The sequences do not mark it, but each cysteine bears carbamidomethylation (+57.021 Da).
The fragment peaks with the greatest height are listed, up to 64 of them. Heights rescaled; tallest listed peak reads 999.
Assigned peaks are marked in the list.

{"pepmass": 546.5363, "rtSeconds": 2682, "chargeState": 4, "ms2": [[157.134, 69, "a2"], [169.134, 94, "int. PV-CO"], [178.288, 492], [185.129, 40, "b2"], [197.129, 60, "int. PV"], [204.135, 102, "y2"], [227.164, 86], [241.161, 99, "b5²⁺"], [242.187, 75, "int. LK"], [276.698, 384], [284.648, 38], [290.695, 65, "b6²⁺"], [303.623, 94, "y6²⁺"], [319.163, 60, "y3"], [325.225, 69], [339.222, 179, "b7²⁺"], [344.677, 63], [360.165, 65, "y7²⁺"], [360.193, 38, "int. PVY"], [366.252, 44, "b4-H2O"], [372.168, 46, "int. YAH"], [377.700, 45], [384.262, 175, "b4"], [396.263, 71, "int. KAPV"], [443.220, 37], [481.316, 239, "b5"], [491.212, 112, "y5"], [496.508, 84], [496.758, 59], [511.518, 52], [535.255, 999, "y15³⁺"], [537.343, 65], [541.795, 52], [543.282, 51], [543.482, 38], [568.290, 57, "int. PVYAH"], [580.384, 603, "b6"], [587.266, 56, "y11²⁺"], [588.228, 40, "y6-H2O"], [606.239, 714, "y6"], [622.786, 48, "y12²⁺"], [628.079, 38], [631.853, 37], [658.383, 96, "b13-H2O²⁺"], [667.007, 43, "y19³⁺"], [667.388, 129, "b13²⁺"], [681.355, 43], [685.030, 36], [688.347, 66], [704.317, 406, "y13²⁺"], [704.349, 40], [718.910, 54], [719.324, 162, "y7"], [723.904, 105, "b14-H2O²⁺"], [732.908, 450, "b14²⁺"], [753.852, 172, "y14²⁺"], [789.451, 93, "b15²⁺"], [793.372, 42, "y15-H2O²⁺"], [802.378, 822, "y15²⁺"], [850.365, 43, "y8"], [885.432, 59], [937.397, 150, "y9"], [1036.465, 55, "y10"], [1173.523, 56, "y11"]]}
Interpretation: ALKAPVPVYAHVSMIN[+0.9840]GDDGK, almost certain
Modified residues: deamidation on N16 | Calculated monoisotopic mass: 2182.1092 Da | Explained intensity: 78% | Backbone bonds with an ion: 16 of 20 | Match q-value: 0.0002 | Protein: Glutamate--tRNA ligase (gltX, Q8XBN2) | Precursor neutral mass: 2182.116 Da | Order taken from the database: A1-L2, K3-A4, G17-D18, G20-K21

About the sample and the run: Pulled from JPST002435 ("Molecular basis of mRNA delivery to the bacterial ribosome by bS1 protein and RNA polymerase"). The material is from Escherichia coli. Experimental condition: fraction: peptide SEC fraction 8. For digestion, trypsin was used. Run on Orbitrap Fusion Lumos, fragmented with HCD.